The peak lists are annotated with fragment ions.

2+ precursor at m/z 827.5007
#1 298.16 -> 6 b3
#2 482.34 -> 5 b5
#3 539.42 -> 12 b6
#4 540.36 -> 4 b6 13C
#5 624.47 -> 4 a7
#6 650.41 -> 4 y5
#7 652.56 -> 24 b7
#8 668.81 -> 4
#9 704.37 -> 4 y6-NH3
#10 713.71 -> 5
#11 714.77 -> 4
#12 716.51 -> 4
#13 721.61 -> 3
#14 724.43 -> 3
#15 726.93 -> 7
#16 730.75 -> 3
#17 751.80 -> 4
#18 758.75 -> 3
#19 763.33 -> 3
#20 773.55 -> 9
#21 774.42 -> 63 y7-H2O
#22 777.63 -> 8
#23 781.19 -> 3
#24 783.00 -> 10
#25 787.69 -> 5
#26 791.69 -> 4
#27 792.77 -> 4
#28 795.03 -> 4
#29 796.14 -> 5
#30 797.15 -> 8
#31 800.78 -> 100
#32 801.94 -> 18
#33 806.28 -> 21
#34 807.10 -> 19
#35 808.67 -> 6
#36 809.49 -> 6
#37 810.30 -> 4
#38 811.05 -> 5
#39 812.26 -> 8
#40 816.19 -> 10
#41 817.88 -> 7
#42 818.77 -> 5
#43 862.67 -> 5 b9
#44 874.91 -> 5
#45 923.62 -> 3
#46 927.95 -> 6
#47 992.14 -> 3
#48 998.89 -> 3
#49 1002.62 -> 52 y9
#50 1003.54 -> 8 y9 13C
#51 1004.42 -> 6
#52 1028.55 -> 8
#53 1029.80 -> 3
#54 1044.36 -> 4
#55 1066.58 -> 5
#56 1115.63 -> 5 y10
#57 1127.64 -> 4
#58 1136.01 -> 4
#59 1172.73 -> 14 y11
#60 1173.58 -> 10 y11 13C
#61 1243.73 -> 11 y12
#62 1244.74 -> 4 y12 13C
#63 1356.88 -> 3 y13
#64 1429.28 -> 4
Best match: IIAIAGIPIAAFEINK, probability 0.99
Modifications: none
Monoisotopic mass: 1652.9865 Da
Explained intensity: 39%
Bonds covered: 7 of 15
Residues whose order the peaks leave open: I1-A3, P8-I9, F12-K16

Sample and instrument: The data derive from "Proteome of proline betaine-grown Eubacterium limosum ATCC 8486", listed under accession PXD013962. Sample origin: Eubacterium limosum. Recorded for this sample: strain: ATCC 8486; material: cells; medium: defined medium with 50 mM proline betaine; treatment: growth substrate proline betaine. Enzyme: trypsin. Spectra from Orbitrap Fusion. Expect fragment mass errors of up to 0.5 m/z.